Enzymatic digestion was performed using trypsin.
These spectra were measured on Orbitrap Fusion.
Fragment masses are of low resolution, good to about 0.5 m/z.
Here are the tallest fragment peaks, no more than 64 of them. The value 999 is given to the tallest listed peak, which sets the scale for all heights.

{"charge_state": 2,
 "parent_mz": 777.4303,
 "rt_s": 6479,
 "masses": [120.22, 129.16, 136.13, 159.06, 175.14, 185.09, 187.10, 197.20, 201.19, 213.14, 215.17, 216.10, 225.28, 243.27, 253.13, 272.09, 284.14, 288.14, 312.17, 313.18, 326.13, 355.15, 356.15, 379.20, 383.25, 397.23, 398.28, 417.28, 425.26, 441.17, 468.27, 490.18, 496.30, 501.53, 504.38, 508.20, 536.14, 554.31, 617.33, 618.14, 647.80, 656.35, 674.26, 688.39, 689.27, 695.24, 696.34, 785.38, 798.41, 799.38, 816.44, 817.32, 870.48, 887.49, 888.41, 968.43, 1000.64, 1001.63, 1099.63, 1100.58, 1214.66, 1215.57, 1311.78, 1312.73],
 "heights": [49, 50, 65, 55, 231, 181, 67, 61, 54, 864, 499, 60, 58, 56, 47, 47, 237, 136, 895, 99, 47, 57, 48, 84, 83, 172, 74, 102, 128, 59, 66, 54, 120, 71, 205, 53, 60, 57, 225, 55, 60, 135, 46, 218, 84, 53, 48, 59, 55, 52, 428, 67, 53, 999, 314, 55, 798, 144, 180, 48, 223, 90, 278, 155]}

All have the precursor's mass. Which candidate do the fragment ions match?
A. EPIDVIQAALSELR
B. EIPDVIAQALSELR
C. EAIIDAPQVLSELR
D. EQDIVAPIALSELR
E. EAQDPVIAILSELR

Answer: B
The matched b and y ions number 11 for A, 15 for B, 6 for C, 7 for D and 6 for E.

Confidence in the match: 99%
Peak assignments:
mz,ion
175.14,y1
288.14,y2
417.28,y3
504.38,y4
617.33,y5
688.39,y6
816.44,y7
887.49,y8
1000.64,y9
1099.63,y10
1214.66,y11
1311.78,y12
656.35,y12²⁺
243.27,b2
554.31,b5
798.41,y7-H2O
870.48,y8-NH3
536.14,b5-H2O
215.17,a2
312.17,a3
618.14,y5 13C
689.27,y6 13C
817.32,y7 13C
888.41,y8 13C
1001.63,y9 13C
1100.58,y10 13C
1215.57,y11 13C
1312.73,y12 13C